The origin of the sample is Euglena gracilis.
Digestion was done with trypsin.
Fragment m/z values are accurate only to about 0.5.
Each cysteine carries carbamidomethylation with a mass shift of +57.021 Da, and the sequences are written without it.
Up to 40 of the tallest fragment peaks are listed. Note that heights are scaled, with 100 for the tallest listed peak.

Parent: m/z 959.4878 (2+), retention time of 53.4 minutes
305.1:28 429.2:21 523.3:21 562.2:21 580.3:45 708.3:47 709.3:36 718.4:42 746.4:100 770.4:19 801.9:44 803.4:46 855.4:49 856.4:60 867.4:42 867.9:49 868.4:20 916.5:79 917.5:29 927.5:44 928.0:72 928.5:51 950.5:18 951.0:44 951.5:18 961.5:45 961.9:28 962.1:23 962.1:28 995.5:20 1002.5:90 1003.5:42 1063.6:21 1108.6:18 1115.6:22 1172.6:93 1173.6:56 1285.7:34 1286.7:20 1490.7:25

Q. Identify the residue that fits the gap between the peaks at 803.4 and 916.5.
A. Observed difference: 113.1. Matching residue: leucine or isoleucine (L/I). Residue mass: 113.1.

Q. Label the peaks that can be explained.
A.
305.1 y3 +TGK
523.3 y5 +FA
580.3 y6 +G
708.3 y7 +Q
855.4 y8 +M[Oxidation]
1002.5 y9 +F
1115.6 y10 +L
1172.6 y11 +G
1285.7 y12 +L
801.9 y15++ +LGM[Oxidation]
867.9 y16++ +M
429.2 b4
746.4 b7 +GM[Oxidation]L
803.4 b8 +G
916.5 b9 +L
1063.6 b10 +F
562.2 y6-H2O
718.4 a7
950.5 prec-H2O++
917.5 b9 iso1
1003.5 y9 iso1
1173.6 y11 iso1
1286.7 y12 iso1

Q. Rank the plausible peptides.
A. LAMLGM[Oxidation]LGLFM[Oxidation]QGFATGK [probable, 95%]

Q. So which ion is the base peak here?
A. The ion b7 gives the peak at m/z 746.4; it corresponds to the first 7 residues (LAMLGML), charge 1+.